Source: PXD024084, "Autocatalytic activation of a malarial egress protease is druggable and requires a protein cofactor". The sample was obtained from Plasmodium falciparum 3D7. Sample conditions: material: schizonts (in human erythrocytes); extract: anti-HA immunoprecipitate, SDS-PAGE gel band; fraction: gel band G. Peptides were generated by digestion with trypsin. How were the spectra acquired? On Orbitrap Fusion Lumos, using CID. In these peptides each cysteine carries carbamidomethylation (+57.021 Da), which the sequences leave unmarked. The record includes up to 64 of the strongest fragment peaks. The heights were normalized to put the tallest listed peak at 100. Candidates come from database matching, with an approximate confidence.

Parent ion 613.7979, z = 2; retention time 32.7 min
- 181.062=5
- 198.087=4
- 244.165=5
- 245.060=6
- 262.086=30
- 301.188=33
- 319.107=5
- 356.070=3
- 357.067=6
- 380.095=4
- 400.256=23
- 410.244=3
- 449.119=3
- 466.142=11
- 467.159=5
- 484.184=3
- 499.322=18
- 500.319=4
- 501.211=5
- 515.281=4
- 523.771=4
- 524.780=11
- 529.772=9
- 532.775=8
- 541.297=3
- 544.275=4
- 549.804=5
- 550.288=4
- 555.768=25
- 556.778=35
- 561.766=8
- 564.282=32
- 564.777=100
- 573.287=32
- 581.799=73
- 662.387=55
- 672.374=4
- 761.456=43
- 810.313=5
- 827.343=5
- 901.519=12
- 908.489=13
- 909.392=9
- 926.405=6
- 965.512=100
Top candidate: NM(ox)GM(ox)VYVVGPK
Confidence in the match: high
Could also be: none found
Molecular formula: C53H87N13O16S2
Calculated monoisotopic mass: 1225.5835 Da
Precursor error: -1.8 ppm
Explained intensity: 65%
Cleavages seen: 9 of 10
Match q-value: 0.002
Annotated peaks:
965.512 y9
581.799 prec-CH4SO++
662.387 y6
761.456 y7
556.778 y10++
301.188 y3
262.086 b2
400.256 y4
499.322 y5
908.489 y8
901.519 y9-CH4SO
524.780 y10-CH4SO++
466.142 b4
909.392 b8-NH3
926.405 b8
245.060 b2-NH3
810.313 b7-NH3
319.107 b3
501.211 b5-CH4SO
827.343 b7
244.165 y2
198.087 b2-CH4SO
449.119 b4-NH3